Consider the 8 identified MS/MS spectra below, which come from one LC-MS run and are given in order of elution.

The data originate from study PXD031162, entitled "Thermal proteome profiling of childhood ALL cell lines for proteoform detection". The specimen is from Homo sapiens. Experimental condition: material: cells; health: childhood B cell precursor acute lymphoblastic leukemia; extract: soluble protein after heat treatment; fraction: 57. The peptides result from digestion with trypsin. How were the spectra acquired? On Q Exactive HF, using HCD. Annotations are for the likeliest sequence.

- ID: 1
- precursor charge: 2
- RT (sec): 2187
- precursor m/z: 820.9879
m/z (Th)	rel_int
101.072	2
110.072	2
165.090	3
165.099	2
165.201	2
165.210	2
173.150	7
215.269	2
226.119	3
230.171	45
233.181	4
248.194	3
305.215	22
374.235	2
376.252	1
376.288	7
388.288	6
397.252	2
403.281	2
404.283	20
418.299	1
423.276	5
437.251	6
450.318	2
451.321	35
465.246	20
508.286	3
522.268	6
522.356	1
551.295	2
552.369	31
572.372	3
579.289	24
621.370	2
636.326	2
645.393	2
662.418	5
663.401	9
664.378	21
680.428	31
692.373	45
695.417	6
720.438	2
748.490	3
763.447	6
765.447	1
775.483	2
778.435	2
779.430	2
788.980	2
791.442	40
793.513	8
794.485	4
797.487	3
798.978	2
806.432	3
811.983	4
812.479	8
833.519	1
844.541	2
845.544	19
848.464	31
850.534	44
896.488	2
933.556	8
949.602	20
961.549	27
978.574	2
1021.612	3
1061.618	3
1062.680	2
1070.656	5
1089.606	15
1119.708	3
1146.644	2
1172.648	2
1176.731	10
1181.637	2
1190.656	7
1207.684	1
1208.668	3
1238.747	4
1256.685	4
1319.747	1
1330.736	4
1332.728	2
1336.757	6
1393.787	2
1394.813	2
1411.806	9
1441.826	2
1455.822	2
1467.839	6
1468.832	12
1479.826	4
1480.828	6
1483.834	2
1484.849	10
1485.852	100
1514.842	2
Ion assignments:
451.32,y1 +K[+304.2071]
552.37,y2 +T
680.43,y3 +Q
793.51,y4 +I
850.53,y5 +G
949.60,y6 +V
1062.68,y7 +I
1119.71,y8 +G
1176.73,y9 +G
465.25,b1 +[+304.2071]-C[+57.0215]
522.27,b2 +G
579.29,b3 +G
692.37,b4 +I
791.44,b5 +V
848.46,b6 +G
961.55,b7 +I
1089.61,b8 +Q
1190.66,b9 +T
662.42,y3-H2O
663.40,y3-NH3
1172.65,b9-H2O
437.25,a1
551.30,a3
664.38,a4
763.45,a5
933.56,a7
1061.62,a8
811.98,precursor-H2O 2+
812.48,precursor-NH3 2+
101.07,imm Q
305.22,tag ion
Best candidate: [+304.2071]-C[+57.0215]GGIVGIQTK[+304.2071]
Certainty: confident, 99%
PTMs: a TMTpro tag on the N-terminus, carbamidomethylation on C1 and a TMTpro tag on K10
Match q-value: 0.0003
Protein match: Gasdermin-E (GSDME, O60443)
Neutral mass: 1639.961 Da

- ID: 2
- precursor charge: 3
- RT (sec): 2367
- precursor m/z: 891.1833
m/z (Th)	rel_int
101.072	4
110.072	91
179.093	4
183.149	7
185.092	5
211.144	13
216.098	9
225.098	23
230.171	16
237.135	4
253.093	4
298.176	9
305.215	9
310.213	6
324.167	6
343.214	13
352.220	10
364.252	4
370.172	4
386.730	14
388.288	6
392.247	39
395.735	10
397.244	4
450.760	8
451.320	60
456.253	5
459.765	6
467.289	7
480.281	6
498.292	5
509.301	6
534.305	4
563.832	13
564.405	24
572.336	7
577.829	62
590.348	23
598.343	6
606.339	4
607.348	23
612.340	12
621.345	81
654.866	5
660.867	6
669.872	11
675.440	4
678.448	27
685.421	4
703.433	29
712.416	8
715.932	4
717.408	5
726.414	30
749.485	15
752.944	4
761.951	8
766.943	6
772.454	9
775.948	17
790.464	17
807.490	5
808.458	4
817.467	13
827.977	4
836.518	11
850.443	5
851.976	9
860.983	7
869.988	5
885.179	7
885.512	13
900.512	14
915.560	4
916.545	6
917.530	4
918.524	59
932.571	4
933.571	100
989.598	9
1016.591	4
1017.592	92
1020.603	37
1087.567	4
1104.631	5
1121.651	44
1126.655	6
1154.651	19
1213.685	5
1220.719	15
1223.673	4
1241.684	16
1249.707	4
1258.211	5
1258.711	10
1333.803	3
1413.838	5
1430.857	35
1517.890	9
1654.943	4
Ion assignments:
451.32,y1 +K[+304.2071]
564.41,y2 +L
678.45,y3 +N
749.49,y4 +A
836.52,y5 +S
933.57,y6 +P
467.29,y6 2+
1020.60,y7 +S
1121.65,y8 +T
1220.72,y9 +V
1333.80,y10 +L
1430.86,y11 +P
715.93,y11 2+
1517.89,y12 +S
1654.94,y13 +H
827.98,y13 2+
392.25,b1 +[+304.2071]-S
590.35,b3 +PT
703.43,b4 +L
790.46,b5 +S
918.52,b6 +Q
1017.59,b7 +V
1154.65,b8 +H
577.83,b8 2+
1241.68,b9 +S
621.35,b9 2+
669.87,b10 2+ +P
726.41,b11 2+ +L
775.95,b12 2+ +V
869.99,b14 2+ +TS
915.56,y6-H2O
916.55,y6-NH3
1104.63,y8-NH3
1413.84,y11-NH3
572.34,b3-H2O
685.42,b4-H2O
772.45,b5-H2O
900.51,b6-H2O
1223.67,b9-H2O
612.34,b9-H2O 2+
660.87,b10-H2O 2+
717.41,b11-H2O 2+
766.94,b12-H2O 2+
817.47,b13-H2O 2+
860.98,b14-H2O 2+
364.25,a1
675.44,a4
989.60,a7
1126.66,a8
1213.69,a9
885.18,precursor-H2O 3+
885.51,precursor-NH3 3+
183.15,internal PL-CO
185.09,internal SP
211.14,internal PL
216.10,internal SQ
225.10,internal HS
237.14,internal VH
298.18,internal SPL
310.21,internal PLV
324.17,internal VHS
370.17,internal PSAN
397.24,internal SPLV
498.29,internal PLVTS
101.07,imm Q
110.07,imm H
305.22,tag ion
Best candidate: [+304.2071]-SPTLSQVHSPLVTSPSANLK[+304.2071]
Certainty: confident, 99%
PTMs: a TMTpro tag on the N-terminus and a TMTpro tag on K20
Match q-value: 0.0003
Protein match: B-cell CLL/lymphoma 9-like protein (BCL9L, Q86UU0)
Neutral mass: 2670.528 Da

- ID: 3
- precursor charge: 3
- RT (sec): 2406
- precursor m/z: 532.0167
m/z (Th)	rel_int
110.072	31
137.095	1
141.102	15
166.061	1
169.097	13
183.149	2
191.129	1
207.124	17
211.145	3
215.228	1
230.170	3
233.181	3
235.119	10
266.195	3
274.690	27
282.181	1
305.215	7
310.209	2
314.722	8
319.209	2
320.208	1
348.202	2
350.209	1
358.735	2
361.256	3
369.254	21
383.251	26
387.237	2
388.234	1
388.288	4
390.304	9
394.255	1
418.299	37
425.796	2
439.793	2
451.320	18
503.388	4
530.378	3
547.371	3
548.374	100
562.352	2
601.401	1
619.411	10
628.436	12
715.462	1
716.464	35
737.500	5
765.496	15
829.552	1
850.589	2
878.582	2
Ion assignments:
451.32,y1 +K[+304.2071]
548.37,y2 +P
274.69,y2 2+
619.41,y3 +A
310.21,y3 2+
716.46,y4 +P
358.74,y4 2+
829.55,y5 +L
418.30,b1 +[+304.2071]-I
628.44,b3 +IP
765.50,b4 +H
383.25,b4 2+
878.58,b5 +L
439.79,b5 2+
601.40,y3-H2O
390.30,a1
503.39,a2
737.50,a4
850.59,a5
141.10,internal PA-CO
169.10,internal PA
183.15,internal IP-CO
207.12,internal PH-CO
211.15,internal IP
235.12,internal PH
282.18,internal LPA
348.20,internal IPH
110.07,imm H
305.22,tag ion
Best candidate: [+304.2071]-IIPHLPAPK[+304.2071]
Certainty: confident, 99%
PTMs: a TMTpro tag on the N-terminus and a TMTpro tag on K9
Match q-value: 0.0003
Neutral mass: 1593.028 Da

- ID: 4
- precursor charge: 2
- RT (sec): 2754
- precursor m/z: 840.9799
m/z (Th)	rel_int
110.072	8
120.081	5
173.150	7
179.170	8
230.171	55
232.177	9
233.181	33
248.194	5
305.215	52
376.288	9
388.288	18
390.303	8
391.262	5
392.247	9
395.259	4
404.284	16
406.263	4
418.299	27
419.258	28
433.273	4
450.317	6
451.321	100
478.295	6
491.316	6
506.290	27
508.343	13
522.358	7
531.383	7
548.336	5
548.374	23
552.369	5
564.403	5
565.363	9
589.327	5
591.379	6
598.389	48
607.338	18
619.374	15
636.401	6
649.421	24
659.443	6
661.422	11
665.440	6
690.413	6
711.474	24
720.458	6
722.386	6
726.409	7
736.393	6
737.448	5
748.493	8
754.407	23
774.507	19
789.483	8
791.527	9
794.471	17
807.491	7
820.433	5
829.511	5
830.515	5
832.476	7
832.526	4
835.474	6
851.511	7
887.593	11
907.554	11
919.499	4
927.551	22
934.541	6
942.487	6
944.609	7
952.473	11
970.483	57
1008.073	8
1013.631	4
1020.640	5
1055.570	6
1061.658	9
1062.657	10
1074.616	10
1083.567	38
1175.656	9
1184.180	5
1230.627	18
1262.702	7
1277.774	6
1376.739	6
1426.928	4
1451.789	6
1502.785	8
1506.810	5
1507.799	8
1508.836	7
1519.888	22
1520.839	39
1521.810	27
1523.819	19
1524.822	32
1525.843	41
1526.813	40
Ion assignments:
451.32,y1 +K[+304.2071]
598.39,y2 +F
711.47,y3 +I
927.55,y5 +SE
1074.62,y6 +F
1175.66,y7 +T
1262.70,y8 +S
419.26,b1 +[+304.2071]-N
506.29,b2 +S
607.34,b3 +T
754.41,b4 +F
970.48,b6 +SE
1083.57,b7 +I
1230.63,b8 +F
589.33,b3-H2O
736.39,b4-H2O
952.47,b6-H2O
391.26,a1
478.30,a2
726.41,a4
942.49,a6
1055.57,a7
120.08,imm F
305.22,tag ion
Best candidate: [+304.2071]-NSTFSEIFK[+304.2071]
Certainty: confident, 99%
PTMs: a TMTpro tag on the N-terminus and a TMTpro tag on K9
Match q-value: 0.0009
Protein match: Transketolase (TKT, P29401)
Neutral mass: 1679.945 Da

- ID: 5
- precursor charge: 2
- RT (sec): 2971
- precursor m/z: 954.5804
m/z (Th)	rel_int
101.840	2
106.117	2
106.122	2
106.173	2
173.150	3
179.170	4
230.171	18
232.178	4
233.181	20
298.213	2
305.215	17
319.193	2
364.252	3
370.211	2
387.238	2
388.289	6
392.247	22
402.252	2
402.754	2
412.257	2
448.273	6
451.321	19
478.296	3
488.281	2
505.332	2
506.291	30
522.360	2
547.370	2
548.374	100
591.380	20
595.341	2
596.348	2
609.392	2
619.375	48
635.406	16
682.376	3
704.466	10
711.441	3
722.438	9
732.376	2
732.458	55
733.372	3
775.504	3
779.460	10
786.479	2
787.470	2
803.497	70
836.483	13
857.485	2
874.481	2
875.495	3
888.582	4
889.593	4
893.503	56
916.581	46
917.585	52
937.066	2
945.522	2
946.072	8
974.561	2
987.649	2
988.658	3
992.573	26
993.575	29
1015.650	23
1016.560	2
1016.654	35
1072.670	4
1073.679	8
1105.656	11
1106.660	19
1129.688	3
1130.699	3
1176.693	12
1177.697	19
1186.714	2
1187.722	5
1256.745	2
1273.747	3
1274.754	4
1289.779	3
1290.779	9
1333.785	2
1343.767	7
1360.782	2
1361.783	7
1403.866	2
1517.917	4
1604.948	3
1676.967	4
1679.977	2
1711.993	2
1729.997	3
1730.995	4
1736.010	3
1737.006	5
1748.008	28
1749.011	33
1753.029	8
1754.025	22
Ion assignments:
451.32,y1 +K[+304.2071]
548.37,y2 +P
635.41,y3 +S
722.44,y4 +S
779.46,y5 +G
836.48,y6 +G
893.50,y7 +G
992.57,y8 +V
1105.66,y9 +L
1176.69,y10 +A
1289.78,y11 +L
392.25,b1 +[+304.2071]-S
506.29,b2 +N
619.38,b3 +L
732.46,b4 +L
803.50,b5 +A
916.58,b6 +L
1015.65,b7 +V
1072.67,b8 +G
1129.69,b9 +G
1186.71,b10 +G
1273.75,b11 +S
1360.78,b12 +S
875.50,y7-H2O
974.56,y8-H2O
488.28,b2-H2O
364.25,a1
478.30,a2
591.38,a3
704.47,a4
775.50,a5
888.58,a6
987.65,a7
298.21,internal LLA
412.26,internal NLLA
305.22,tag ion
917.59,b6 isotope
993.58,y8 isotope
1130.70,b9 isotope
1274.75,b11 isotope
Best candidate: [+304.2071]-SNLLALVGGGSSPK[+304.2071]
Certainty: confident, 99%
PTMs: a TMTpro tag on the N-terminus and a TMTpro tag on K14
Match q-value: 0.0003
Protein match: WD repeat domain phosphoinositide-interacting protein 4 (WDR45, Q9Y484)
Neutral mass: 1907.146 Da

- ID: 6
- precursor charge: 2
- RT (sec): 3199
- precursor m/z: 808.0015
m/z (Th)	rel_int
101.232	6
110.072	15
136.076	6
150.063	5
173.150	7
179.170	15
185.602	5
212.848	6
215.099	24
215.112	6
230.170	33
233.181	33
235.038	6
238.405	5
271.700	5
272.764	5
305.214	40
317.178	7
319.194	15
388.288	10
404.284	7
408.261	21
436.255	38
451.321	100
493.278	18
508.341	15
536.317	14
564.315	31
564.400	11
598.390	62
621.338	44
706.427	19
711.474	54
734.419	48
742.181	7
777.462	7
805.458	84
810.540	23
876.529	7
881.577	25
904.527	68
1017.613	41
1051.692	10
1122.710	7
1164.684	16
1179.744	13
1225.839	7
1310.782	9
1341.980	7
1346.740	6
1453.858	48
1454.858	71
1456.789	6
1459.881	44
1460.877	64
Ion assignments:
451.32,y1 +K[+304.2071]
598.39,y2 +F
711.47,y3 +L
810.54,y4 +V
881.58,y5 +A
1051.69,y7 +GI
1179.74,y9 +GA
436.26,b1 +[+304.2071]-M
493.28,b2 +G
564.32,b3 +A
621.34,b4 +G
734.42,b5 +I
805.46,b6 +A
904.53,b7 +V
1017.61,b8 +L
1164.68,b9 +F
408.26,a1
536.32,a3
706.43,a5
777.46,a6
876.53,a7
305.21,tag ion
Best candidate: [+304.2071]-MGAGIAVLFK[+304.2071]
Certainty: confident, 99%
PTMs: a TMTpro tag on the N-terminus and a TMTpro tag on K10
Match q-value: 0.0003
Protein match: ADP-ribose glycohydrolase OARD1 (OARD1, Q9Y530)
Neutral mass: 1613.988 Da

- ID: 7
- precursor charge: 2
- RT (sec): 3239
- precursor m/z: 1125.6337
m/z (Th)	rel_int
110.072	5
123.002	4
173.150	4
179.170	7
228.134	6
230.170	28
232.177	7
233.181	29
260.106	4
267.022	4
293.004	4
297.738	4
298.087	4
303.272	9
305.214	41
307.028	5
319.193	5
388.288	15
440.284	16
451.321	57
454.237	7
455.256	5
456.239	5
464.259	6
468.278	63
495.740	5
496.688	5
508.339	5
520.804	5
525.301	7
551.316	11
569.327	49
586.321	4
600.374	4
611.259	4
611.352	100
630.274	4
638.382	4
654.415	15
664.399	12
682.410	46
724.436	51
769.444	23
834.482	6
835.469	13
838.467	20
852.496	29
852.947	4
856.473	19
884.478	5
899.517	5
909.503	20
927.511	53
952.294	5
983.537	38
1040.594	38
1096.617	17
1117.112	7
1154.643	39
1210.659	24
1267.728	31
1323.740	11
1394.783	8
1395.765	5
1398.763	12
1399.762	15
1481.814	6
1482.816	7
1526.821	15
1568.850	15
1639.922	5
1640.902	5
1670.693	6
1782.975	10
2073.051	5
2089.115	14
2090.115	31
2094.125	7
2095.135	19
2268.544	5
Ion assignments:
451.32,y1 +K[+304.2071]
611.35,y2 +C[+57.0215]
724.44,y3 +I
852.50,y4 +Q
983.54,y5 +M
1096.62,y6 +L
1210.66,y7 +N
1323.74,y8 +L
1394.78,y9 +A
1481.81,y10 +S
1568.85,y11 +S
1782.98,y13 +TI
468.28,b1 +[+304.2071]-Y
569.33,b2 +T
682.41,b3 +I
769.44,b4 +S
856.47,b5 +S
927.51,b6 +A
1040.59,b7 +L
1154.64,b8 +N
1267.73,b9 +L
1398.76,b10 +M
1526.82,b11 +Q
1639.92,b12 +I
834.48,y4-H2O
835.47,y4-NH3
551.32,b2-H2O
664.40,b3-H2O
838.47,b5-H2O
909.50,b6-H2O
440.28,a1
654.42,a3
899.52,a6
1117.11,precursor-NH3 2+
228.13,internal LN
260.11,internal MQ
305.21,tag ion
1399.76,b10 isotope
1482.82,y10 isotope
Best candidate: [+304.2071]-YTISSALNLMQIC[+57.0215]K[+304.2071]
Certainty: confident, 99%
PTMs: a TMTpro tag on the N-terminus, carbamidomethylation on C13 and a TMTpro tag on K14
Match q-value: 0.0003
Protein match: Ribonuclease P protein subunit p30 (RPP30, P78346)
Neutral mass: 2249.253 Da

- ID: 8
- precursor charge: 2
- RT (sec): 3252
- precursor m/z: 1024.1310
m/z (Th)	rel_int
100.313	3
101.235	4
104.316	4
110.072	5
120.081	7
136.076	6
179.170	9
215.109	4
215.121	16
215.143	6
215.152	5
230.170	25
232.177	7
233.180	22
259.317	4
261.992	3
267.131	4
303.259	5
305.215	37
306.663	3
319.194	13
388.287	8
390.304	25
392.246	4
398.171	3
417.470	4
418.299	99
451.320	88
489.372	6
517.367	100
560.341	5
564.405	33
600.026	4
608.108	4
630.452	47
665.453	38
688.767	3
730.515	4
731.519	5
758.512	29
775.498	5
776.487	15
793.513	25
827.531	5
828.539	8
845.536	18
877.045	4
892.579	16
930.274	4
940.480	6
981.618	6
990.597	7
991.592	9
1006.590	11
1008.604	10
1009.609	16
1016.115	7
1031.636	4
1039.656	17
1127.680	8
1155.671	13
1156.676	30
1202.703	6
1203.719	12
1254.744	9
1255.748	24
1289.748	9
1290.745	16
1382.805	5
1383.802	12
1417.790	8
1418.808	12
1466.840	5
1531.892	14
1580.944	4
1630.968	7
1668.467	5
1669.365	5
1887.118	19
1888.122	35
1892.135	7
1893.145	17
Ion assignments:
451.32,y1 +K[+304.2071]
564.41,y2 +L
665.45,y3 +T
793.51,y4 +Q
892.58,y5 +V
1039.66,y6 +F
1202.70,y7 +Y
1289.75,y8 +S
1417.79,y9 +Q
418.30,b1 +[+304.2071]-L
517.37,b2 +V
630.45,b3 +I
758.51,b4 +Q
845.54,b5 +S
1008.60,b6 +Y
1155.67,b7 +F
1254.74,b8 +V
1382.81,b9 +Q
775.50,y4-H2O
776.49,y4-NH3
827.53,b5-H2O
990.60,b6-H2O
390.30,a1
489.37,a2
730.52,a4
1127.68,a7
398.17,internal SYF
120.08,imm F
136.08,imm Y
305.22,tag ion
991.59,b6-H2O isotope
Best candidate: [+304.2071]-LVIQSYFVQTLK[+304.2071]
Certainty: confident, 99%
PTMs: a TMTpro tag on the N-terminus and a TMTpro tag on K12
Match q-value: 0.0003
Protein match: Intraflagellar transport protein 25 homolog (IFT25, Q9Y547)
Neutral mass: 2046.247 Da